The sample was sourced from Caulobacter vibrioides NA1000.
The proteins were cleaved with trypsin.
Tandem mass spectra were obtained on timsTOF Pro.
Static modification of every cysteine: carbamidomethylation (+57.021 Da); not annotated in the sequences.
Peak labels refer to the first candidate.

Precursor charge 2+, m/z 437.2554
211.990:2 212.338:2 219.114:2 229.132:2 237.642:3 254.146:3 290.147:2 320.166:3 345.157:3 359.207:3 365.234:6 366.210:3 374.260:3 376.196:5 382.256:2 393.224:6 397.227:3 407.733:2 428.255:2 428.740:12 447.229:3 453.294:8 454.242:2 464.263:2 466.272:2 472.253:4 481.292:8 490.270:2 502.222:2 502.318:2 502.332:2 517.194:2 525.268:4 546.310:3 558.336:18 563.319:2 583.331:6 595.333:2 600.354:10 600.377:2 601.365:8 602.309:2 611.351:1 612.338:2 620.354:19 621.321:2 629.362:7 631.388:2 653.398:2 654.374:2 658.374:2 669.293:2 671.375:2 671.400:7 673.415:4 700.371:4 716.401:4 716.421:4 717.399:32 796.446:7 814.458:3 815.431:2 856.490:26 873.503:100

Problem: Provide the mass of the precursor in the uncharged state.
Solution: 872.496 Da, where the mass equals 2 times (m/z − 1.00728).

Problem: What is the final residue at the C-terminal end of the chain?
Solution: Residue: arginine (R).

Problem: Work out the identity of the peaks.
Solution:
mz,ion
229.132,y2-NH3
359.207,y7++
376.196,y3-NH3
393.224,y3
428.255,precursor-H2O++
428.740,precursor-NH3++
447.229,y4-NH3
453.294,a5
464.263,y4
481.292,b5
546.310,y5-NH3
563.319,y5
620.354,y6
700.371,y7-NH3
717.399,y7
873.503,precursor

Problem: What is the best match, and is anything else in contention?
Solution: RPGVAFAR, 0.99

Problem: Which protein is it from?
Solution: Holdfast glycosyl transferase family 2 protein HfsL (hfsL, A0A0H3C8V6), residues 70 to 77.